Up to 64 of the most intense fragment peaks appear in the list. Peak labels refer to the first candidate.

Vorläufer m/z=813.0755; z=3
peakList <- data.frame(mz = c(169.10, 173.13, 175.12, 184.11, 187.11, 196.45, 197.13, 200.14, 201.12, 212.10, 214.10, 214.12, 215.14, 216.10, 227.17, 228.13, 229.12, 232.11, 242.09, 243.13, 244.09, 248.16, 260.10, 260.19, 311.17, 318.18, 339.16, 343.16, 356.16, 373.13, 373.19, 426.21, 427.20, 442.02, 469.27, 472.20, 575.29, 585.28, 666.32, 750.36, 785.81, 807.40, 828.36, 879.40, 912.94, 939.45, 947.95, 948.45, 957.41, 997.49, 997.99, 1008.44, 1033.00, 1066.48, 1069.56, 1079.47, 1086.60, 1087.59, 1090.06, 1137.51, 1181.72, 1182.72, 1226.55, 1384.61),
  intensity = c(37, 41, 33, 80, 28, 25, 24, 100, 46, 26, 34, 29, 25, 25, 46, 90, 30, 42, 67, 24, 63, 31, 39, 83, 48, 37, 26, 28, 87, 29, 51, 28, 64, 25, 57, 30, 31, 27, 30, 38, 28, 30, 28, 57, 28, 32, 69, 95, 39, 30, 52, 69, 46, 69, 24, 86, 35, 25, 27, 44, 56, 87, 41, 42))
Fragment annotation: 232.11 is a2; 242.09 is b2-H2O; 260.10 is b2; 260.19 is y2; 356.16 is b3-NH3; 373.19 is b3; 426.21 is b4-H2O; 427.20 is b4-NH3; 807.40 is p-NH3^3; 939.45 is y16-NH3^2; 947.95 is y16^2; 948.45 is y16^2+i; 997.49 is y17^2; 997.99 is y17^2+i; 1033.00 is y18^2; 1086.60 is y9
Ranked matches:
1. QMIAVADENQNHNLELDEILK (0.90)
PTMs: none | Molecular formula: C103H169N29O37S | Calculated mass: 2436.1955 Da | Intensity explained: 30% | Bond coverage: 6 of 20 | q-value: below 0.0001 | From protein: 45 kDa calcium-binding protein (SDF4, A0A671TYE4) | Organism: Sparus aurata
Probably mixed in: VNEELENEVSAFAEENDSSVTK [z=3] - 214.12 is b2; 248.16 is y2; 343.16 is b3; 472.20 is b4; 585.28 is b5; 750.36 is y7; 828.36 is b7; 879.40 is y8; 957.41 is b8; 1008.44 is y9; 1079.47 is y10; 1226.55 is y11; 1384.61 is y13

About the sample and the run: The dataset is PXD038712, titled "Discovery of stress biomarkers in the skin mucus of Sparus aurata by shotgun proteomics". This one is from Sparus aurata. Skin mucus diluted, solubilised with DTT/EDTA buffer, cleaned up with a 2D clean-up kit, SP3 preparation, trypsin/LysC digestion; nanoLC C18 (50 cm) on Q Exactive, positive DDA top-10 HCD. Recorded for this sample: material: skin mucus; treatment: repeated net-handling. The proteins underwent trypsin digestion. MS/MS acquired on Q Exactive.